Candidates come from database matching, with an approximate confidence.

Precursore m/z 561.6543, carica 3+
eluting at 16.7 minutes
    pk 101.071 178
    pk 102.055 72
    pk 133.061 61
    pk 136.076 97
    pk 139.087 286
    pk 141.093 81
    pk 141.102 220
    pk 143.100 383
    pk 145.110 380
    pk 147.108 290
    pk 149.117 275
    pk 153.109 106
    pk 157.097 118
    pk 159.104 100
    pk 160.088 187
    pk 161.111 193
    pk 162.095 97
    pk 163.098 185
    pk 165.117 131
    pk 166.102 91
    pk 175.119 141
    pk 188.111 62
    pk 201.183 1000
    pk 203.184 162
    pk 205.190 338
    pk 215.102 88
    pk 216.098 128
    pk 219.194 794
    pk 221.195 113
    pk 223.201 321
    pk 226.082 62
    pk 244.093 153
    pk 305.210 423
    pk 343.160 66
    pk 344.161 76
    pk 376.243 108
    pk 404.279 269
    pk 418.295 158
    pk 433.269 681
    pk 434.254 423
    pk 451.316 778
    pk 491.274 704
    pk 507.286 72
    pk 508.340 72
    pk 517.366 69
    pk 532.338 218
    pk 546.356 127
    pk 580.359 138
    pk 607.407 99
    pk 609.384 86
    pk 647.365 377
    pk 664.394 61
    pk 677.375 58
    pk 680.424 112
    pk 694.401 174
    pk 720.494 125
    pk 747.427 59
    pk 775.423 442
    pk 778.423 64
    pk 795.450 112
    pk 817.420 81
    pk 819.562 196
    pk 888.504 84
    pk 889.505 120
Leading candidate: (itraq8)-QVDQLTNEK(itraq8) (confident, 99%)
PTMs: an iTRAQ 8-plex tag on the N-terminus and an iTRAQ 8-plex tag on K9 | Chemical formula: C58[13C]14H123N19[15N]2O24 | Calculated monoisotopic mass: 1681.9460 Da | Protein's organism: Acanthochromis polyacanthus | Measured neutral mass: 1681.941 Da | Order not fixed by the main ion series: none
Interpreted peaks:
    pk 101.071 178 immonium Q
    pk 102.055 72 immonium E
    pk 133.061 61 unassigned
    pk 136.076 97 unassigned
    pk 139.087 286 unassigned
    pk 141.093 81 unassigned
    pk 141.102 220 unassigned
    pk 143.100 383 unassigned
    pk 145.110 380 unassigned
    pk 147.108 290 unassigned
    pk 149.117 275 unassigned
    pk 153.109 106 unassigned
    pk 157.097 118 unassigned
    pk 159.104 100 unassigned
    pk 160.088 187 unassigned
    pk 161.111 193 unassigned
    pk 162.095 97 unassigned
    pk 163.098 185 unassigned
    pk 165.117 131 unassigned
    pk 166.102 91 unassigned
    pk 175.119 141 unassigned
    pk 188.111 62 unassigned
    pk 201.183 1000 unassigned
    pk 203.184 162 unassigned
    pk 205.190 338 unassigned
    pk 215.102 88 unassigned
    pk 216.098 128 unassigned
    pk 219.194 794 unassigned
    pk 221.195 113 unassigned
    pk 223.201 321 unassigned
    pk 226.082 62 unassigned
    pk 244.093 153 unassigned
    pk 305.210 423 tag ion
    pk 343.160 66 int. VDQ
    pk 344.161 76 unassigned
    pk 376.243 108 unassigned
    pk 404.279 269 unassigned
    pk 418.295 158 unassigned
    pk 433.269 681 b1
    pk 434.254 423 unassigned
    pk 451.316 778 y1
    pk 491.274 704 unassigned
    pk 507.286 72 unassigned
    pk 508.340 72 unassigned
    pk 517.366 69 unassigned
    pk 532.338 218 b2
    pk 546.356 127 unassigned
    pk 580.359 138 y2
    pk 607.407 99 unassigned
    pk 609.384 86 unassigned
    pk 647.365 377 b3
    pk 664.394 61 unassigned
    pk 677.375 58 y3-NH3
    pk 680.424 112 unassigned
    pk 694.401 174 y3
    pk 720.494 125 unassigned
    pk 747.427 59 a4
    pk 775.423 442 b4
    pk 778.423 64 y4-NH3
    pk 795.450 112 y4
    pk 817.420 81 unassigned
    pk 819.562 196 unassigned
    pk 888.504 84 b5
    pk 889.505 120 unassigned

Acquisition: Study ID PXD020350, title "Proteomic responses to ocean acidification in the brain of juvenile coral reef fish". Sample: Acanthochromis polyacanthus. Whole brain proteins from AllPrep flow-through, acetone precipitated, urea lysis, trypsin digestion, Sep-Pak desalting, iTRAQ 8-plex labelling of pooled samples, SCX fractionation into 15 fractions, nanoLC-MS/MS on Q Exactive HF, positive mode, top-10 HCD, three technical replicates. The sample: material: whole brain; time: juvenile, 5 weeks old; extract: protein, tryptic peptides, SCX fractionated; mixed channels: control and elevated CO2 (short-term, long-term, inter-generational) for sensitive and tolerant parental phenotypes. Digest: trypsin. The instrument in this experiment was Q Exactive HF.